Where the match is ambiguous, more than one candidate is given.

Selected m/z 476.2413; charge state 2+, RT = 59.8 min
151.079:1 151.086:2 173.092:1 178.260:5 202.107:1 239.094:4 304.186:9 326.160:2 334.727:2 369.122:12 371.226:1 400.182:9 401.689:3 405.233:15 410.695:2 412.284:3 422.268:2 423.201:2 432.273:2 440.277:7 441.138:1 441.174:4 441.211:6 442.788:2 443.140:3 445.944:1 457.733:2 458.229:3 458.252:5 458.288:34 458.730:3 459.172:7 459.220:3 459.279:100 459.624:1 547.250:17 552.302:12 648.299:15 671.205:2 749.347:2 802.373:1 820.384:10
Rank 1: AEAQFTTAL 99%
PTMs: none; Chemical formula: C42H66N10O15; Calculated monoisotopic mass: 950.4709 Da; Share of listed intensity explained: 28%; Bond coverage: 5 of 8; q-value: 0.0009; Species: Homo sapiens; Measured neutral mass: 950.468 Da; Residues whose order the peaks leave open: A1-Q4
Peak identities: 173.092 a2, 304.186 y3, 400.182 b4, 405.233 y4, 547.250 b5, 552.302 y5, 648.299 b6, 749.347 b7, 802.373 b8-H2O, 820.384 b8

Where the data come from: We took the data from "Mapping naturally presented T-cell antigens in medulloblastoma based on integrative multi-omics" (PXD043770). In terms of species, the sample is from Homo sapiens. The sample: material: brain tumor tissue; clinical group: medulloblastoma; extract: HLA class I immunoprecipitation (W6/32). These are peptides measured without any protease digest. Setup: Orbitrap Fusion Lumos, CID.